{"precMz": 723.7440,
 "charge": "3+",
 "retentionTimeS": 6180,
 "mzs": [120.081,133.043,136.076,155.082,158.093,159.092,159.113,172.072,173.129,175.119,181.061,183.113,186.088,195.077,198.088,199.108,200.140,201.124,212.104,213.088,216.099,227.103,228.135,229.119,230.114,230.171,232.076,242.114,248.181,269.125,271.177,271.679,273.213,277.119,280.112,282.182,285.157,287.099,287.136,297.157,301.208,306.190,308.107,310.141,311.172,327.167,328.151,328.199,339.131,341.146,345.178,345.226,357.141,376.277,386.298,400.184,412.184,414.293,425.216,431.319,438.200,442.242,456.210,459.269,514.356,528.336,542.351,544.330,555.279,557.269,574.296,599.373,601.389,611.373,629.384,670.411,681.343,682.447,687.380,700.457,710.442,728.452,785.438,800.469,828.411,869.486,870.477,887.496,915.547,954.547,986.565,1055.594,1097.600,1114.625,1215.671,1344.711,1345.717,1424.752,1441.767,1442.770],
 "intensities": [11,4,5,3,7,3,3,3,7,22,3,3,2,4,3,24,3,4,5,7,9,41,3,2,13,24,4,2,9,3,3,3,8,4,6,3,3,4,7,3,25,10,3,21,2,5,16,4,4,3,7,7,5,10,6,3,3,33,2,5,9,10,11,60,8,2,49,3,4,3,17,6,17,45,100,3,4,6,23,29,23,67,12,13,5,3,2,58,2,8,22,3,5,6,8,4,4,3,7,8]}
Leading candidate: (+229.16)-ALQSVPETQVSILDNGLR (confidence 99%)
Modified residues: a TMT 6/10/11-plex tag on the N-terminus
Molecular formula: C91[13C]4H162N25[15N]O31
Precursor mass error: +4.5 ppm
Bonds covered: 16 of 17
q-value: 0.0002
Protein: Cytochrome b-c1 complex subunit 1, mitochondrial (Uqcrc1, Q9CZ13)
Position in protein: 41-58
Organism: Mus musculus
Measured neutral mass: 2168.210 Da
Order taken from the database: G16-L17
Ions assigned:
- 175.119: y_1
- 345.226: y_3
- 459.269: y_4
- 574.296: y_5
- 687.380: y_6
- 800.469: y_7
- 887.496: y_8
- 986.565: y_9
- 1114.625: y_10
- 1215.671: y_11
- 1344.711: y_12
- 1441.767: y_13
- 301.208: b_1
- 414.293: b_2
- 542.351: b_3
- 629.384: b_4
- 728.452: b_5
- 954.547: b_7
- 1055.594: b_8
- 158.093: y_1-NH3
- 271.177: y_2-NH3
- 328.199: y_3-NH3
- 442.242: y_4-NH3
- 557.269: y_5-NH3
- 869.486: y_8-H2O
- 870.477: y_8-NH3
- 1097.600: y_10-NH3
- 1424.752: y_13-NH3
- 611.373: b_4-H2O
- 710.442: b_5-H2O
- 273.213: a_1
- 386.298: a_2
- 514.356: a_3
- 601.389: a_4
- 700.457: a_5
- 172.072: int NG
- 173.129: int SI-CO
- 183.113: int SI-H2O
- 198.088: int QS-H2O
- 199.108: int PE-CO
- 200.140: int QV-CO
- 201.124: int SI
- 212.104: int TQ-H2O
- 216.099: int QS
- 227.103: int PE
- 228.135: int QV
- 229.119: int LD
- 230.114: int TQ
- 285.157: int NGL
- 287.099: int DNG
- 310.141: int PET-H2O
- 328.151: int PET
- 400.184: int LDNG
- 456.210: int PETQ
- 555.279: int PETQV
- 230.171: whole tag
- 1345.717: y_12 isotope
- 1442.770: y_13 isotope

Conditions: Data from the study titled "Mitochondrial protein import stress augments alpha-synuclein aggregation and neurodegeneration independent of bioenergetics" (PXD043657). Organism of origin: Mus musculus. Experimental condition: material: spinal cord, Triton X-100 insoluble fraction; extract: 0.5% Triton X-100 insoluble fraction. Proteins were proteolysed with trypsin. What were the spectra measured on? Orbitrap Fusion Lumos.